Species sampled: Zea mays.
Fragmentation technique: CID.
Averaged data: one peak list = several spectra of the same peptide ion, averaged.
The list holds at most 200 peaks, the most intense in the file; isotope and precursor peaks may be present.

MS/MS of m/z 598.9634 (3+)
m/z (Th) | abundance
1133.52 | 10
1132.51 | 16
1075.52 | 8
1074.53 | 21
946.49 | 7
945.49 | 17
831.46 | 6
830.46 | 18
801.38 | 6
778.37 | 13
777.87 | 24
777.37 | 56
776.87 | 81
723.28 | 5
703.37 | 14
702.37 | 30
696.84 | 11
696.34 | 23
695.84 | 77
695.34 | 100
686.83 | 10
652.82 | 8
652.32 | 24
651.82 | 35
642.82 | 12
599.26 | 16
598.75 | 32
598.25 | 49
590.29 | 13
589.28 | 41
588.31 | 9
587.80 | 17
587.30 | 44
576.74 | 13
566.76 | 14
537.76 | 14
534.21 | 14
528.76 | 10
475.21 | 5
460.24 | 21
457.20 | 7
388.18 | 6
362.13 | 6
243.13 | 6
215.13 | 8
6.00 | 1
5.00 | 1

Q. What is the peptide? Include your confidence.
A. ELYSEVEDKIEGIDR
Certainty: 0.99

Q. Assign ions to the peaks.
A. [(215.13, "a2"), (243.13, "b2"), (388.18, "b3-H2O"), (460.24, "y4"), (475.21, "b4-H2O"), (528.76, "y9-H2O(2+)"), (537.76, "y9(2+)"), (587.30, "y10(2+)"), (587.80, "y10(2+)+i"), (588.31, "y10(2+)+2i"), (589.28, "y5"), (590.29, "y5+i"), (642.82, "y11-H2O(2+)"), (651.82, "y11(2+)"), (652.32, "y11(2+)+i"), (652.82, "y11(2+)+2i"), (686.83, "y12-NH3(2+)"), (695.34, "y12(2+)"), (695.84, "y12(2+)+i"), (696.34, "y12(2+)+2i"), (696.84, "y12(2+)+3i"), (702.37, "y6"), (703.37, "y6+i"), (776.87, "y13(2+)"), (777.37, "y13(2+)+i"), (777.87, "y13(2+)+2i"), (778.37, "y13(2+)+3i"), (830.46, "y7"), (831.46, "y7+i"), (945.49, "y8"), (946.49, "y8+i"), (1074.53, "y9"), (1075.52, "y9+i")]

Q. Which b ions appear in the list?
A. b2.

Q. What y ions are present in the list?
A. y4, y5, y6, y7, y8, y9, y10, y11, y12 and y13.

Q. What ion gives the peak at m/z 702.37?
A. The signal at m/z 702.37 is annotated y6: the last 6 residues (IEGIDR), charge 1+.